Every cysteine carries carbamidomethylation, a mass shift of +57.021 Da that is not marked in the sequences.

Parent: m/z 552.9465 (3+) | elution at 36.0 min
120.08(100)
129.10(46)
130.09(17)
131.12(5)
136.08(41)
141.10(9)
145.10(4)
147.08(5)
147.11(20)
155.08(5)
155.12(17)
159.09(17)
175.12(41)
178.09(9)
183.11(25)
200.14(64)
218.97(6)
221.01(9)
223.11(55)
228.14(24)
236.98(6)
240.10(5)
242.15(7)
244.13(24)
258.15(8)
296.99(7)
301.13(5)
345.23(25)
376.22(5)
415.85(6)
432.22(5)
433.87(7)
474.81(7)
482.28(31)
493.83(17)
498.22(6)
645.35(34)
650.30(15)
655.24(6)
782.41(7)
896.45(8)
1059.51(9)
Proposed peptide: NLLQEYNHYHGIR (prob. 0.99)
Chemical formula: C74H109N23O21
Calculated mass: 1655.8168 Da
Error: +0.5 ppm
Intensity explained: 39%
Backbone bonds with an ion: 8 of 12
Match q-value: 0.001
Precursor neutral mass: 1655.818 Da
Order not fixed by the main ion series: N1-L2, L3-E5, G11-I12
Peak assignments:
* 136.08 = imm Y
* 175.12 = y1
* 200.14 = a2
* 228.14 = b2
* 345.23 = y3
* 482.28 = y4
* 645.35 = y5
* 650.30 = y10-NH3^2
* 782.41 = y6
* 896.45 = y7
* 1059.51 = y8

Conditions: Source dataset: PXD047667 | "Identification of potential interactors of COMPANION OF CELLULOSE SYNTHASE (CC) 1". Organism of origin: Arabidopsis thaliana. Immunoprecipitation-mass spectrometry to identify proteins interacting with COMPANION OF CELLULOSE SYNTHASE 1 (CC1), a cellulose synthase complex component that maintains cellulose synthesis under salt stress. GFP-CC1 expressed in the cc1cc2 double mutant was pulled down with anti-GFP beads, with the plasma membrane marker GFP-Lti6b as negative control. Sample details: material: seedlings; time: 10 days growth; medium: liquid half-strength Murashige and Skoog with 1% sucrose; extract: microsomal fraction, anti-GFP immunoprecipitation. Cleavage enzyme: trypsin. Recorded with HCD fragmentation (instrument: Q Exactive HF).